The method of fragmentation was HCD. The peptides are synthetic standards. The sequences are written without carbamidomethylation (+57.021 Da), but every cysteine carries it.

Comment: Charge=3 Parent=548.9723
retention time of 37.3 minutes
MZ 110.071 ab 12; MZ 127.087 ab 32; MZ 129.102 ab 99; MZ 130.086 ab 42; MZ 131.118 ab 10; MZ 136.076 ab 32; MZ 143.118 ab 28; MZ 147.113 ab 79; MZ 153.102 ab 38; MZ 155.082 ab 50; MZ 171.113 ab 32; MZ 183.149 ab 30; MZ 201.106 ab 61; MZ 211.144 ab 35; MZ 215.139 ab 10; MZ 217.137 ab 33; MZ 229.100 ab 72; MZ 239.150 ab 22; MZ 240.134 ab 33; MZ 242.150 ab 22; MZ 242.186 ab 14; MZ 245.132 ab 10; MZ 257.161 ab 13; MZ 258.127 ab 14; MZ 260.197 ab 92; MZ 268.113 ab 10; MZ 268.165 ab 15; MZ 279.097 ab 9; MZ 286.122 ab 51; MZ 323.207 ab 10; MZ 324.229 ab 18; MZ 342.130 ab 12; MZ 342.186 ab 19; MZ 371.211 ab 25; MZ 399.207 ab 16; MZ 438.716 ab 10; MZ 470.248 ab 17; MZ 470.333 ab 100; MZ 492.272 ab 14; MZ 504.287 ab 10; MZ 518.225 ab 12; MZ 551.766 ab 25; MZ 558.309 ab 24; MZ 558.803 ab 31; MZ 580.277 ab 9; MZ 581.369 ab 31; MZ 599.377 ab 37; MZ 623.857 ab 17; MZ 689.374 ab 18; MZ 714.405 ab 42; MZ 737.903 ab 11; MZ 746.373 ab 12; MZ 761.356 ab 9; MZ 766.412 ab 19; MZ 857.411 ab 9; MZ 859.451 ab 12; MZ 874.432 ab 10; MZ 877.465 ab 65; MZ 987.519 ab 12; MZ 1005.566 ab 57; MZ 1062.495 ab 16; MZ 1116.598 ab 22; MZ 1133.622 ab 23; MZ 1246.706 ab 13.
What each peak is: {"int. GP-CO": 127.087, "y1-H2O": 129.102, "y1-NH3": 130.086, "Y immonium": 136.076, "a2": 143.118, "y1": 147.113, "b2-H2O": 153.102, "int. GP": 155.082, "b2": 171.113, "int. PI-CO": 183.149, "int. PM-CO": 201.106, "int. PI": 211.144, "int. MI-CO": 217.137, "int. PM": 229.100, "int. IQ": 242.150, "y2-H2O": 242.186, "int. MI": 245.132, "int. QK": 257.161, "y2": 260.197, "b3": 268.165, "int. YD": 279.097, "int. GPM": 286.122, "int. PIL": 324.229, "int. DEP": 342.130, "int. PMI": 342.186, "a4": 371.211, "b4": 399.207, "y4": 470.333, "y12^3": 492.272, "y9-H2O^2": 558.309, "y9-NH3^2": 558.803, "y5-H2O": 581.369, "y5": 599.377, "y10^2": 623.857, "y11^2": 689.374, "y6": 714.405, "y12^2": 737.903, "y13^2": 766.412, "y7-H2O": 859.451, "y7": 877.465, "y8": 1005.566, "y9-NH3": 1116.598, "y9": 1133.622, "y10": 1246.706}
Putative IDs:
* LGPMIQKYDEPILK: 0.99
Modifications: none
Calculated monoisotopic mass: 1643.8957 Da
Error: -0.4 ppm
Share of listed intensity explained: 85%
Precursor neutral mass: 1643.895 Da
Stretches of unproven order: P11-I12